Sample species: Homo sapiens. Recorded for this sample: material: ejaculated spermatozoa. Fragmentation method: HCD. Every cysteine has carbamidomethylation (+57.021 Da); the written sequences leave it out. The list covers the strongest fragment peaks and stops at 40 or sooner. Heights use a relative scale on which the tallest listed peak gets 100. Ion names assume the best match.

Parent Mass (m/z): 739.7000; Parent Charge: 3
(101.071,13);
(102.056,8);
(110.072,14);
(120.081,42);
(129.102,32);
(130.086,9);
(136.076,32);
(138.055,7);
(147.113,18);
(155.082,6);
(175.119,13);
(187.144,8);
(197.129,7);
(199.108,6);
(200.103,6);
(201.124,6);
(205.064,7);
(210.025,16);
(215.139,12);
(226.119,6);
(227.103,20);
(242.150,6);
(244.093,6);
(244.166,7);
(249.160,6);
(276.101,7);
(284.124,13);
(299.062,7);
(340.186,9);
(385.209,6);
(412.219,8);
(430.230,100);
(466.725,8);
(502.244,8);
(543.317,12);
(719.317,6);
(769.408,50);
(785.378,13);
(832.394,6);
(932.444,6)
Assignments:
147.113 → y1 +K
430.230 → y4 +PGE
543.317 → y5 +I
769.408 → y7 +PE
385.209 → y7++
215.139 → b2 +LT
785.378 → b8
932.444 → b9 +F
129.102 → y1-H2O
130.086 → y1-NH3
412.219 → y4-H2O
197.129 → b2-H2O
187.144 → a2
155.082 → PG internal
199.108 → PE-CO internal
200.103 → AQ internal
205.064 → M(ox)G internal
227.103 → PE internal
244.093 → DQ internal
276.101 → AM(ox)G internal
284.124 → PGE internal
340.186 → PEI internal
101.071 → imm Q
102.056 → imm E
120.081 → imm F
Peptide: LTDQGAAQFAAAM(ox)GVPEIPGEK
Certainty: probable
Modifications: oxidation on M13; Chemical formula: C96H153N25O33S; Precursor mass error: -0.1 ppm; Explained intensity: 74%; Backbone bonds with an ion: 7 of 21; Protein: Isoaspartyl peptidase/L-asparaginase (ASRGL1, Q7L266); Position in protein: 117-138